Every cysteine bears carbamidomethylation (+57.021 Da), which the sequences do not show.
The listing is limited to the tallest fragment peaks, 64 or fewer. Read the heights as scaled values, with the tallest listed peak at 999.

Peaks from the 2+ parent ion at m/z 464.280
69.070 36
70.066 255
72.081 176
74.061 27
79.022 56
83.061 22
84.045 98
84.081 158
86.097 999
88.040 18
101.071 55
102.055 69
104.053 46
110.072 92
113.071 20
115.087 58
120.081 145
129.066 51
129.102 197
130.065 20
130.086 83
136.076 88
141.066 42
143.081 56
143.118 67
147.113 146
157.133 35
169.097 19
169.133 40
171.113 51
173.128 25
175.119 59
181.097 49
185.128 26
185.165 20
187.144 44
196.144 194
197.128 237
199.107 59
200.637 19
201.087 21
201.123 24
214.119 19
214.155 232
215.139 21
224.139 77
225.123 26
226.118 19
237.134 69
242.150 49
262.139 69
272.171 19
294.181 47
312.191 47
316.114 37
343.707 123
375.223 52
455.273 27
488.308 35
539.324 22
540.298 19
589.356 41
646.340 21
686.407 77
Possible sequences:
1) QLPTILDK - 99%
Elemental formula: C42H74N10O13 | Monoisotopic mass: 926.5437 Da | Bonds covered: 6 of 7 | Source protein: ADP compounds hydrolase NudE (nudE, B6ENW0) | Residues: 5-12 | Protein's organism: Aliivibrio salmonicida | Order taken from the database: Q1-L2
Fragment annotation:
- Imm-P, 70.066
- Imm-T, 74.061
- Imm-Q-NH3, 84.045
- Imm-K-NH3, 84.081
- Imm-L/I, 86.097
- Imm-D, 88.040
- a1, 101.071
- y1-H2O, 129.102
- y1-NH3, 130.086
- y1, 147.113
- internal PT-CO, 171.113
- internal PT-H2O, 181.097
- internal TI-CO, 187.144
- internal TI-H2O, 197.128
- internal PT, 199.107
- a2, 214.155
- internal TI, 215.139
- b2-H2O, 224.139
- b2-NH3, 225.123
- b2, 242.150
- y2, 262.139
- internal LPT-H2O, 294.181
- internal LPT, 312.191
- y6++, 343.707
- y3, 375.223
- precursor-H2O++, 455.273
- y4, 488.308
- y5, 589.356
- y6, 686.407

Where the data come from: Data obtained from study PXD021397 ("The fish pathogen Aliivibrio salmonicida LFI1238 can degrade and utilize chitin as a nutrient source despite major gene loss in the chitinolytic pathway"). The material is from Aliivibrio salmonicida LFI1238. Recorded for this sample: strain: LFI1238; medium: minimal medium with 1% beta-chitin as sole carbon source; time: mid-exponential phase. Proteins were proteolysed with trypsin. Instrument and fragmentation method: Q Exactive, HCD.